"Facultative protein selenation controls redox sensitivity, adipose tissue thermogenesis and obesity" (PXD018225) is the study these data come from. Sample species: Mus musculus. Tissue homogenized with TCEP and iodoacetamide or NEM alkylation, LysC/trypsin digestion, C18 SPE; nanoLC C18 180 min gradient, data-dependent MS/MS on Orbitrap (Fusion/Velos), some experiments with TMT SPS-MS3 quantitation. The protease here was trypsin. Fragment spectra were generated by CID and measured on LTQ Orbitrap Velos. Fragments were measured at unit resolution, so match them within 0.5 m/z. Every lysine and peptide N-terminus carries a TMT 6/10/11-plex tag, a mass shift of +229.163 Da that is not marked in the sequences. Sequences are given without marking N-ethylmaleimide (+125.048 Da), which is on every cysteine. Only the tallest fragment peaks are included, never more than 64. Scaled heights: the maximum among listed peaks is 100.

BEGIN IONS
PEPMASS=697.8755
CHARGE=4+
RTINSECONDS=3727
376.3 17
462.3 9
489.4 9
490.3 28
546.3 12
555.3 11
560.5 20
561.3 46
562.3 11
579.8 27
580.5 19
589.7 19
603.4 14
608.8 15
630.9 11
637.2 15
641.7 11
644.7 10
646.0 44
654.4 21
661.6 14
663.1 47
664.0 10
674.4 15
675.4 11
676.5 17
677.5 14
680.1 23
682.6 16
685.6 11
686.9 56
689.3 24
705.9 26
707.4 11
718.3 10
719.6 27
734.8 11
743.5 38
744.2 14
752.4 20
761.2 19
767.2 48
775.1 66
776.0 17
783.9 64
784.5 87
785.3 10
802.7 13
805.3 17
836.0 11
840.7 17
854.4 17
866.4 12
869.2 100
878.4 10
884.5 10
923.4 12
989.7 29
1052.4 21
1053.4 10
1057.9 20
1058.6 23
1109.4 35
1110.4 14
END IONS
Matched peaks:
- 376.3: y1
- 490.3: y2
- 561.3: y3
- 674.4: y4
- 663.1: y9++
- 719.6: y10++
- 783.9: y11++
- 840.7: y12++
- 869.2: y13++
- 637.2: b3
- 866.4: b5
- 923.4: b6
- 1052.4: b7
- 1109.4: b8
- 676.5: b10++
- 884.5: b13++
- 989.7: b15++
- 743.5: b17+++
- 767.2: b18+++
- 775.1: y11-H2O++
- 562.3: y3 isotope
- 1053.4: b7 isotope
- 1110.4: b8 isotope
Leading candidate: EYDDNGEGIT(fo)IFRPLHLANK [0.90]
Theoretical neutral mass: 2787.4597 Da
Precursor error: +4.7 ppm
Share of listed intensity explained: 48%
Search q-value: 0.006
Species: Mus musculus
Order not fixed by the main ion series: E1-D3, D4-N5, F12-R13, P14-L15